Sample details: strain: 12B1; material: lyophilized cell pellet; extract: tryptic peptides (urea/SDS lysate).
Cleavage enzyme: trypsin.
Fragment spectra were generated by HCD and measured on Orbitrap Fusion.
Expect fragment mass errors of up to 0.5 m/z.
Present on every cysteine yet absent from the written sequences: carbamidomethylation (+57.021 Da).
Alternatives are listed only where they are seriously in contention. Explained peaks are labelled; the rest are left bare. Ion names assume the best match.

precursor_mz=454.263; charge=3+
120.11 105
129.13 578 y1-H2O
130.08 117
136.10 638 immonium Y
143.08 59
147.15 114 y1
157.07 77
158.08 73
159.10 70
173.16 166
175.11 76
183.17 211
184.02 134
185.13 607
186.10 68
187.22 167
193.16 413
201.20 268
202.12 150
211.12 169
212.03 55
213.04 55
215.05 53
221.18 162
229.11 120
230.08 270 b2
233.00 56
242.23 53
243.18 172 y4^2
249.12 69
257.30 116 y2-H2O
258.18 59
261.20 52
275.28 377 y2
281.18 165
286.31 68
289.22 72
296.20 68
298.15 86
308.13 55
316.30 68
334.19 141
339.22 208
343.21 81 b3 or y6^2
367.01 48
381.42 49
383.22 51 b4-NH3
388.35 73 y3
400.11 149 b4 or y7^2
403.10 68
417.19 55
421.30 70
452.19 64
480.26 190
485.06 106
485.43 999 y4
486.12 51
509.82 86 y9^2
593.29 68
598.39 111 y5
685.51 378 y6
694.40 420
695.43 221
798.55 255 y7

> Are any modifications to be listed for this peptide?
No, there is none to report.

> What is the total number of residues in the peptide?
Number of residues: 12.

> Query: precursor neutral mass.
1359.767 Da, obtained as 3 × (m/z − 1.00728).

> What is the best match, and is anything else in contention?
NDIGYLSIPIKK
Confidence: near certain, 99%
Other contenders: none

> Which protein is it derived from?
PSI domain-containing protein (AB1Y20_002843, A0AB34JA34), residues 1946 to 1957.

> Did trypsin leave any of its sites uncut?
1: after K11.

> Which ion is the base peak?
The peak at m/z 485.43 is assigned to y4, which represents the last 4 residues (PIKK), charge 1+.